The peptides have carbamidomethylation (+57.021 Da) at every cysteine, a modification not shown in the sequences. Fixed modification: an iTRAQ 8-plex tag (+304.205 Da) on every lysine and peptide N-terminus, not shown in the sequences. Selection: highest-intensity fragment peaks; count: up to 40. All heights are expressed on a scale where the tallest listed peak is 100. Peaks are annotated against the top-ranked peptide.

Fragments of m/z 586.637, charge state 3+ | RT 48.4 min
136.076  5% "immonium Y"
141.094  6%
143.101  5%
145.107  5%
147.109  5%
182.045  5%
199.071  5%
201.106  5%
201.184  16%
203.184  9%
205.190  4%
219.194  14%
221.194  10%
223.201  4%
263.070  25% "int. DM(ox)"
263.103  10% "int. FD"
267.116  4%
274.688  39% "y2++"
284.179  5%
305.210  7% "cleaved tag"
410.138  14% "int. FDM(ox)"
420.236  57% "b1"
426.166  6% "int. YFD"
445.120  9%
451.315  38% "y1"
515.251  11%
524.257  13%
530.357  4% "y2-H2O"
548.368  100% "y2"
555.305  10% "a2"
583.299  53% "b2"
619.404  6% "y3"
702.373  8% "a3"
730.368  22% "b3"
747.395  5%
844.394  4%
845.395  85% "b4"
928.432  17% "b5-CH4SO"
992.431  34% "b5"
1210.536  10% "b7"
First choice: DYFDM(ox)FAPK
Match probability: 99%
Modified residues: oxidation on M5 | Molecular formula: C68[13C]14H120N16[15N]2O22S | Monoisotopic mass: 1756.8956 Da | Backbone bonds with an ion: 8 of 8 | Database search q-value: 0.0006 | Precursor neutral mass: 1756.889 Da

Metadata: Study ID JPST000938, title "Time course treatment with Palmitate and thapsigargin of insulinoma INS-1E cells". Biological source: Rattus rattus. The sample: material: INS-1E insulinoma cells; strain: INS-1E. Protease: trypsin. Run on LTQ Orbitrap Velos, fragmented with HCD.